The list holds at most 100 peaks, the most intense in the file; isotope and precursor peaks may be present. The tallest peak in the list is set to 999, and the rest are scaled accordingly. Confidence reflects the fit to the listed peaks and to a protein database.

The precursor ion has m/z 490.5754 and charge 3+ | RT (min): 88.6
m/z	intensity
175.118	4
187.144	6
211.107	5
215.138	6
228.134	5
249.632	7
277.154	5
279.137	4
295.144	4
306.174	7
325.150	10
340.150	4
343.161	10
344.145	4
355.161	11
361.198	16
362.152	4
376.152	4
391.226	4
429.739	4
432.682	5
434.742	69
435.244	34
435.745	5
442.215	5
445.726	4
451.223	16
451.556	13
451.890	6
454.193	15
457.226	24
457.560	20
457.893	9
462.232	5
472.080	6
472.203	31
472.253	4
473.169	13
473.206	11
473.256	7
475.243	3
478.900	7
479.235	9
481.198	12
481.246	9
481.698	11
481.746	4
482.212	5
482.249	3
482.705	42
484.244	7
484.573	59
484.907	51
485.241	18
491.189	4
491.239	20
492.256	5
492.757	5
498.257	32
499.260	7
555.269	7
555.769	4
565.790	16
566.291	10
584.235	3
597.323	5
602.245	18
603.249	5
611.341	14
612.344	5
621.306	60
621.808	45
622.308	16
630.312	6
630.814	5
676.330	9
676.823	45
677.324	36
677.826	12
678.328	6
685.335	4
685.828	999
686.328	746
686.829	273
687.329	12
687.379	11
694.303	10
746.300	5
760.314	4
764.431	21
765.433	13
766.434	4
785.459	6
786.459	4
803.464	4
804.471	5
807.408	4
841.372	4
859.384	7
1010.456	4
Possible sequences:
1. VQ[Ammonia-loss]EFDSGLLHWR 70%
Fragment annotation: 685.828 y11(2+); 686.328 y11(2+) isotope; 686.829 y11(2+) 2nd isotope; 434.742 y7(2+); 621.306 y10-18(2+); 484.573 precursor-18(3+); 484.907 precursor-18(3+) isotope; 621.808 y10-18(2+) isotope; 676.823 y11-18(2+); 677.324 y11-18(2+) isotope; 435.244 y7(2+) isotope; 498.257 y3; 485.241 precursor-18(3+) 2nd isotope; 602.245 b5; 565.790 y9(2+); 622.308 y10-18(2+) 2nd isotope; 361.198 y2; 611.341 y4; 687.329 y11(2+) 3rd isotope; 677.826 y11-18(2+) 2nd isotope; 566.291 y9(2+) isotope; 306.174 y4(2+); 859.384 b8; 555.269 b10(2+); 499.260 y3 isotope; 249.632 y3(2+); 630.312 y10(2+); 678.328 y11-18(2+) 3rd isotope; 492.256 y8(2+); 492.757 y8(2+) isotope; 435.745 y7(2+) 2nd isotope; 612.344 y4 isotope; 603.249 b5 isotope; 630.814 y10(2+) isotope; 211.107 b2; 746.300 b7; 391.226 y6(2+); 555.769 b10(2+) isotope; 175.118 y1; 841.372 b8-18; 340.150 b3; 584.235 b5-18

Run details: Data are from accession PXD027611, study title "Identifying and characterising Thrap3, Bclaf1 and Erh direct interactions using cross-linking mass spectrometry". The sample originates from Mus musculus. The sample: strain: mouse embryonic stem cells; material: nuclear extract; treatment: DSSO cross-linking; extract: anti-ARID1A immunoprecipitation, high-pH reversed-phase fractionated. Peptides were produced with trypsin as the protease. Spectra from Orbitrap Fusion Lumos, fragmentation method CID.